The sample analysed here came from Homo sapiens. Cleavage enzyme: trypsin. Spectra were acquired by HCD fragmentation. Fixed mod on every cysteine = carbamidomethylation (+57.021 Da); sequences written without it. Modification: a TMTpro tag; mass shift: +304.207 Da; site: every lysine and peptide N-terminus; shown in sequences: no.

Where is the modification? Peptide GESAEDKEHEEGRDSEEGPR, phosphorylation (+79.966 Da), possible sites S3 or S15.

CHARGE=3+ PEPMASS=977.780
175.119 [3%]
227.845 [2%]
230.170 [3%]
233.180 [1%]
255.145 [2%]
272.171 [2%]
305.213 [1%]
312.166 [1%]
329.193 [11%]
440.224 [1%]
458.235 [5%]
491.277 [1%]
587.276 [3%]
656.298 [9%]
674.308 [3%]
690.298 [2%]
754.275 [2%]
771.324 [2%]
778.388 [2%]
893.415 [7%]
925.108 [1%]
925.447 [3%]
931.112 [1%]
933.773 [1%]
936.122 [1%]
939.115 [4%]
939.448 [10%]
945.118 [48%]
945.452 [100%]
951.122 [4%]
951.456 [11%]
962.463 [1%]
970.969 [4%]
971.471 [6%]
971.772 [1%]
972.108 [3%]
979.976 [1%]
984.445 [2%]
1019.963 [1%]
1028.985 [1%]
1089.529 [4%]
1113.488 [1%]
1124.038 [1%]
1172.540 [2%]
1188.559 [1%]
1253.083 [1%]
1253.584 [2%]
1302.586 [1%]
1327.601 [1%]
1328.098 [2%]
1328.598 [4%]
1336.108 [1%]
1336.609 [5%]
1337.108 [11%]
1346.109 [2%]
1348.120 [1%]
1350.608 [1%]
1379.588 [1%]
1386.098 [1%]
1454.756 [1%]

It is on S15, making the peptide GESAEDKEHEEGRDS[+79.9663]EEGPR. What is seen for b6 at 893.415, b11²⁺ at 925.447 and b14²⁺ at 1089.529 fits S15 and does not fit S3.

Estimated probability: 0.99
Peak labels: y1 = 175.12, y2-NH3 = 255.15, y2 = 272.17, whole tag = 305.21, y3-NH3 = 312.17, y3 = 329.19, y4-H2O = 440.22, y4 = 458.24, b2 = 491.28, y5 = 587.28, y6-H3PO4 = 656.30, y12-H3PO4²⁺ = 690.30, y6 = 754.28, y7-H3PO4 = 771.32, b5 = 778.39, b6 = 893.42, b11²⁺ = 925.45, precursor-H3PO4³⁺ = 945.12, b12-NH3²⁺ = 945.45, y14-H3PO4²⁺ = 970.97, y14-H3PO4²⁺ 13C = 971.47, precursor-H2O³⁺ = 971.77, precursor-NH3³⁺ = 972.11, y9-H3PO4 = 984.45, y14²⁺ = 1019.96, b14²⁺ = 1089.53, y10-H3PO4 = 1113.49, b15-H3PO4²⁺ = 1124.04, b16-H3PO4²⁺ = 1188.56, b17-H3PO4²⁺ = 1253.08, b17-H3PO4²⁺ 13C = 1253.58, y12-H3PO4 = 1379.59, b8 = 1454.76